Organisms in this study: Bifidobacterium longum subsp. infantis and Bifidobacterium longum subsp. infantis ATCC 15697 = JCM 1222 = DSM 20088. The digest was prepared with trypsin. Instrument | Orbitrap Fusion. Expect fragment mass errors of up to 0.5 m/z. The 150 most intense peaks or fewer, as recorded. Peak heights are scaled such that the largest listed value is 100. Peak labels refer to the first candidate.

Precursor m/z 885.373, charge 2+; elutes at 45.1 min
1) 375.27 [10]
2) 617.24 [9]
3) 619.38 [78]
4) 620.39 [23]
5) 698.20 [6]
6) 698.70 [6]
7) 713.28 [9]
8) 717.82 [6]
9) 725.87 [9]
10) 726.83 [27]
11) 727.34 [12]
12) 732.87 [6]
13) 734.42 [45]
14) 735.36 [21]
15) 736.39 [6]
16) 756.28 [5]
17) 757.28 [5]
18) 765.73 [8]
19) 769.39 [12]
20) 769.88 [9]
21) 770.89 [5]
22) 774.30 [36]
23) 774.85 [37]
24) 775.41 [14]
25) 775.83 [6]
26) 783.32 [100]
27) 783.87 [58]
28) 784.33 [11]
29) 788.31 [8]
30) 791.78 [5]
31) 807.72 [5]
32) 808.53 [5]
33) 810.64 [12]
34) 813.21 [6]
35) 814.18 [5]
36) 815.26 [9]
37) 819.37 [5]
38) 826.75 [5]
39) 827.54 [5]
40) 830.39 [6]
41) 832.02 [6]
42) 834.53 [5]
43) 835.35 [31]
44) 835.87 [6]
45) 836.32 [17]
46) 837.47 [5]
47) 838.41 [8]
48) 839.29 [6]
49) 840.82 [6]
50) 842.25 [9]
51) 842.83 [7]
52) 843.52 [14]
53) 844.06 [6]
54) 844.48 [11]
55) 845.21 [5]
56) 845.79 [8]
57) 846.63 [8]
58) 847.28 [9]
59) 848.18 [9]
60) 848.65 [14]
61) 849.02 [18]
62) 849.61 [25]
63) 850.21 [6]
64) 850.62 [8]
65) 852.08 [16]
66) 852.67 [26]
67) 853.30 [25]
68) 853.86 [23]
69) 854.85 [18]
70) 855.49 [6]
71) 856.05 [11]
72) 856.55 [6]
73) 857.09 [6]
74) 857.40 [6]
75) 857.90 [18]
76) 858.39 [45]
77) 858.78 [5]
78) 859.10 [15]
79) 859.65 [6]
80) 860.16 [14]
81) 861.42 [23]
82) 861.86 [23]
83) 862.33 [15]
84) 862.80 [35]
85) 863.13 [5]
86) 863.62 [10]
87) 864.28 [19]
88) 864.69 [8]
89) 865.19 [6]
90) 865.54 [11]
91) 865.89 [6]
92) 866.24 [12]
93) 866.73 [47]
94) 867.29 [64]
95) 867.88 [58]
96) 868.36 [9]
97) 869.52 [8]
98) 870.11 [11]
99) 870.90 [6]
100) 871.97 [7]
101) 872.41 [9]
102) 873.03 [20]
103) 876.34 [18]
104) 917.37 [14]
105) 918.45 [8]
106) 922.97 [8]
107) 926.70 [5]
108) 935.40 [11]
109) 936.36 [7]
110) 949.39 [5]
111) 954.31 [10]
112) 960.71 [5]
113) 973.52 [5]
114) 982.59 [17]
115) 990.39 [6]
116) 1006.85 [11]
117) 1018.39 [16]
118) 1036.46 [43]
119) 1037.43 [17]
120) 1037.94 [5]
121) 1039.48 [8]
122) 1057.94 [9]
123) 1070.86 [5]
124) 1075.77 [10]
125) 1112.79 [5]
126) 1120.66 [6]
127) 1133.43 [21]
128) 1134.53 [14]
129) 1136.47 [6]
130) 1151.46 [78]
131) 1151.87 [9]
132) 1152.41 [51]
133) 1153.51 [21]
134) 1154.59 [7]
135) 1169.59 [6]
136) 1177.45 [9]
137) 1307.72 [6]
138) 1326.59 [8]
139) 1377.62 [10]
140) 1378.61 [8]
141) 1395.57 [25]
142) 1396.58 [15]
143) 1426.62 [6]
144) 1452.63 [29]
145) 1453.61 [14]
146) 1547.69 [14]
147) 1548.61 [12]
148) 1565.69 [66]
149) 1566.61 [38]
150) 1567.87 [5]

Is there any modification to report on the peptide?
No.

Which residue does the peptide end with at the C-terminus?
Residue: tryptophan (W).

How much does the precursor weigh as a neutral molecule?
1768.731 Da, found by subtracting 1.00728 from the m/z and multiplying the difference by 2.

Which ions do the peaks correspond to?
375.27 y3 +GLW | 619.38 y5 +PF | 734.42 y6 +D | 835.35 y7 +T | 982.59 y8 +F | 1039.48 y9 +G | 1426.62 y14 | 617.24 b7 | 788.31 b10 +GGG | 935.40 b11 +F | 1036.46 b12 +T | 1151.46 b13 +D | 1395.57 b15 +PF | 1452.63 b16 +G | 1565.69 b17 +L | 713.28 b9-H2O | 917.37 b11-H2O | 1018.39 b12-H2O | 1133.43 b13-H2O | 1377.62 b15-H2O | 1547.69 b17-H2O | 876.34 precursor-H2O²⁺ | 620.39 y5 isotope | 735.36 y6 isotope | 918.45 b11-H2O isotope | 936.36 b11 isotope | 1037.43 b12 isotope | 1134.53 b13-H2O isotope | 1396.58 b15 isotope | 1453.61 b16 isotope | 1548.61 b17-H2O isotope | 1566.61 b17 isotope

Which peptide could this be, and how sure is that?
NDGGTGDGGGFTDPFGLW [99%]

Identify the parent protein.
Peptidase S1 and S6, chymotrypsin/Hap (Blon_0102, B7GSQ3, Bifidobacterium longum), residues 666 to 683.

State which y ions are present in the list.
y3, y5, y6, y7, y8, y9 and y14.

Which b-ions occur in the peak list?
b7, b10, b11, b12, b13, b15, b16 and b17.

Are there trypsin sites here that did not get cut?
The peptide contains none.